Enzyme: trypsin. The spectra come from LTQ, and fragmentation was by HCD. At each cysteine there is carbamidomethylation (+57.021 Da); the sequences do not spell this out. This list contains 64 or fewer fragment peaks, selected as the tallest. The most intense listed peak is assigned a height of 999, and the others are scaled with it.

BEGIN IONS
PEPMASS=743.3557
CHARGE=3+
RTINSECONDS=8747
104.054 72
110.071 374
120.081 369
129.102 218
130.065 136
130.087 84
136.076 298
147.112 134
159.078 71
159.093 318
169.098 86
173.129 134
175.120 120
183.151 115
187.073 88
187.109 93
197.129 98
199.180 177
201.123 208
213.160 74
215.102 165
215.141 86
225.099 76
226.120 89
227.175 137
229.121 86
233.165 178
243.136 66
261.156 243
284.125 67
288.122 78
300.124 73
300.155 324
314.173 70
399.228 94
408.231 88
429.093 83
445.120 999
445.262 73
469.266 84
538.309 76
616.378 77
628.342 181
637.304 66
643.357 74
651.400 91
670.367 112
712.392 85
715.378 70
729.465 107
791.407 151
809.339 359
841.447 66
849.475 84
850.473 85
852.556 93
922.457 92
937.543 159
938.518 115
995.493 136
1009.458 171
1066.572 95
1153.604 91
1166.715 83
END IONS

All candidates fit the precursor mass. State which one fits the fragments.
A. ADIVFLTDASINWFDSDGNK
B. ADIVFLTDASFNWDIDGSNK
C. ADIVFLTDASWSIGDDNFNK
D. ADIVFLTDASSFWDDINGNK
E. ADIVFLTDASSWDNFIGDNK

ADIVFLTDASWSIGDDNFNK, labeled C.

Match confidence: 0.99
Interpreted peaks: 120.081 [immonium F], 809.339 [y7+], 300.155 [b3+], 159.093 [immonium W], 261.156 [y2+], 129.102 [y1-H2O+], 1009.458 [y9+], 147.112 [y1+], 399.228 [b4+], 922.457 [y8+], 187.073 [b2+], 408.231 [y3+], 130.087 [y1-NH3+], 288.122 [internal-TDA], 159.078 [a2+], 637.304 [y5+]